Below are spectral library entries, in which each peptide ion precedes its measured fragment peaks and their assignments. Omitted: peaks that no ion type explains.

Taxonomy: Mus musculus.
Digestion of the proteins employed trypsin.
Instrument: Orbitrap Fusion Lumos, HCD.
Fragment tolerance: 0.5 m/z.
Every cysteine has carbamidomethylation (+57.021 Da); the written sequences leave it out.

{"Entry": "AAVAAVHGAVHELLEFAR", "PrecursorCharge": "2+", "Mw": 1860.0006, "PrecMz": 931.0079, "mz_values": [175.07, 242.05, 285.14, 313.23, 356.07, 384.23, 385.21, 483.11, 592.35, 620.19, 621.29, 677.22, 690.29, 748.30, 860.44, 877.26, 1014.56, 1241.51, 1378.67], "intensity_values": [173, 309, 176, 184, 198, 690, 243, 146, 154, 222, 294, 191, 1000, 282, 179, 189, 148, 346, 476], "annotation": ["y1", "b3", "a4", "b4", "a5", "b5", "b5 M+1", "b6", "a7", "b7", "y11²⁺", "b8", "y12²⁺", "y6 or b9", "y7-NH3 or y16²⁺", "y7", "y8", "y11", "y12"]}
Posterior probability: 99%

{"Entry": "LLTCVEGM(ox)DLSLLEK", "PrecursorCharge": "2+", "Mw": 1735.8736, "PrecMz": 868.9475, "mz_values": [147.12, 199.17, 227.12, 276.14, 310.18, 328.15, 389.11, 470.13, 488.10, 502.14, 571.30, 587.24, 589.23, 702.29, 705.74, 756.26, 817.36, 860.20, 1021.44, 1150.49, 1249.50], "intensity_values": [665, 991, 1000, 481, 265, 273, 578, 245, 378, 280, 238, 412, 530, 389, 338, 342, 343, 393, 863, 861, 354], "annotation": ["y1", "a2", "b2", "y2", "b3-H2O", "b3", "y3", "b4-H2O", "b4", "y4 or y9-H2O²⁺", "y5-H2O", "b5", "y5", "y6", "y12²⁺", "y13²⁺ or b7-NH3", "y7", "p-H2O²⁺", "y9", "y10", "y11"]}
Posterior probability: 99%

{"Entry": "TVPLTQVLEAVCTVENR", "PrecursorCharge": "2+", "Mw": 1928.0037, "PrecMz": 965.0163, "mz_values": [173.19, 183.09, 298.09, 418.11, 539.24, 622.29, 760.28, 778.32, 779.29, 864.88, 877.38, 878.37, 948.39, 949.29, 955.86, 1034.46, 1077.41, 1078.39, 1190.55, 1191.43, 1289.60, 1290.45, 1417.63, 1500.66, 1518.67], "intensity_values": [139, 186, 128, 140, 306, 147, 261, 351, 138, 1000, 317, 126, 593, 300, 135, 132, 420, 232, 846, 397, 439, 193, 205, 186, 200], "annotation": ["a2", "b2-H2O", "b3", "y3", "y9²⁺", "b6-H2O", "y6-H2O", "y6", "y6 M+1", "y15²⁺", "y7", "y7 M+1", "y8", "y8 M+1", "p-H2O²⁺", "b10-H2O", "y9", "y9 M+1", "y10", "y10 M+1", "y11", "y11 M+1", "y12", "y13-H2O", "y13"]}
Posterior probability: 90%